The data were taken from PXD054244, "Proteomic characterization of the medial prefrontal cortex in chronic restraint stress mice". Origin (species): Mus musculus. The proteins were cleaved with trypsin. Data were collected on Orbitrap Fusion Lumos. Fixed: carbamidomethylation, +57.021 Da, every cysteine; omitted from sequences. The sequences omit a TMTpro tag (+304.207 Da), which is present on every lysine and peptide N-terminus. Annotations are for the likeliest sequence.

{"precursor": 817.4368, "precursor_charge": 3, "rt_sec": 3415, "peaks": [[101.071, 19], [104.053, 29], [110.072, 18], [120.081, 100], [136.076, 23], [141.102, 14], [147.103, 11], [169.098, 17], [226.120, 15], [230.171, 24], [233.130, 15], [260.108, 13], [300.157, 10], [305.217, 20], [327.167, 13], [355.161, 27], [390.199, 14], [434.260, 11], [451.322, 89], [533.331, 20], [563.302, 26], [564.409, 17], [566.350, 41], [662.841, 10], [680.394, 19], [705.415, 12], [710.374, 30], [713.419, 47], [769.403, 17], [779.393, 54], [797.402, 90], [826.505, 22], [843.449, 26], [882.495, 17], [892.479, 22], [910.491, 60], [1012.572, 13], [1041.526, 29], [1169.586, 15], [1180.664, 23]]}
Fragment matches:
m/z 451.322: y1
m/z 566.350: y2
m/z 713.419: y3
m/z 826.505: y4
m/z 1012.572: y6
m/z 1180.664: y8
m/z 434.260: b1
m/z 563.302: b2
m/z 710.374: b3
m/z 797.402: b4
m/z 910.491: b5
m/z 1041.526: b6
m/z 1169.586: b7
m/z 779.393: b4-H2O
m/z 892.479: b5-H2O
m/z 882.495: a5
m/z 141.102: int. PA-CO
m/z 169.098: int. PA
m/z 226.120: int. PAG
m/z 260.108: int. MQ
m/z 300.157: int. GEL
m/z 327.167: int. QTP
m/z 355.161: int. PAGE
m/z 101.071: immonium Q
m/z 104.053: immonium M
m/z 120.081: immonium F
m/z 305.217: intact tag
Proposed sequence: EEFSIMQTPAGELFDK [0.99]
Mods: only the fixed ones
Calculated mass: 2449.2696 Da
Precursor mass error: +7.7 ppm
Backbone bonds with an ion: 13 of 15
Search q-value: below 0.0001
Protein match: Stalled ribosome sensor GCN1 (Gcn1, E9PVA8)
Taxon: Mus musculus
Observed mass: 2449.289 Da
Residues whose order the peaks leave open: P9-A10, G11-E12